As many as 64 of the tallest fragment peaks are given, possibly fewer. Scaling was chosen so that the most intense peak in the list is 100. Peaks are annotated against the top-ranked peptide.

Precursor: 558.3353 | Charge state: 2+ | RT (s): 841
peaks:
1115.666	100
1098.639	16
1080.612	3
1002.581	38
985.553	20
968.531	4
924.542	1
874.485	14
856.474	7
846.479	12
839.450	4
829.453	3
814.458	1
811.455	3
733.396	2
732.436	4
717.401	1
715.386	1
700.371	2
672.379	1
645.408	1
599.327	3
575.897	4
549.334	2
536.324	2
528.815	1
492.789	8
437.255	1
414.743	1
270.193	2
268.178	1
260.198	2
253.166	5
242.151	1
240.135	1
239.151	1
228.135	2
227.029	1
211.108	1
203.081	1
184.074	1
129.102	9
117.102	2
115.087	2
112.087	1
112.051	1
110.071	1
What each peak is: 260.198 = y2 | 645.408 = y5 | 732.436 = y6 | 846.479 = y7 | 1002.581 = y8 | 270.193 = b2 | 599.327 = b5 | 700.371 = b6 | 856.474 = b7 | 492.789 = b8²⁺ | 829.453 = y7-NH3 | 985.553 = y8-NH3 | 253.166 = b2-NH3 | 839.450 = b7-NH3 | 672.379 = a6 | 549.334 = precursor-H2O²⁺ | 1115.666 = precursor | 112.087 = immonium R-NH3
Possible identities:
  IRNSQTRKI: secure, 99%
Modifications: none; Calculated mass: 1114.6571 Da; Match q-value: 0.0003; Protein match: Ubl carboxyl-terminal hydrolase 18 (USP18, Q9UMW8); Protein's organism: Homo sapiens; Stretches of unproven order: none

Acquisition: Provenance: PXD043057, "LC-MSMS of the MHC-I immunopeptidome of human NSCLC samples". The sample material stems from Homo sapiens. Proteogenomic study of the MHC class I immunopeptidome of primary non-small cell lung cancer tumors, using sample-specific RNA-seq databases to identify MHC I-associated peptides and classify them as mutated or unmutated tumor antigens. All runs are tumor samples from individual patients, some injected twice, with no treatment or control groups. Enzyme field: none; sample not digested. Instrument = orbitrap.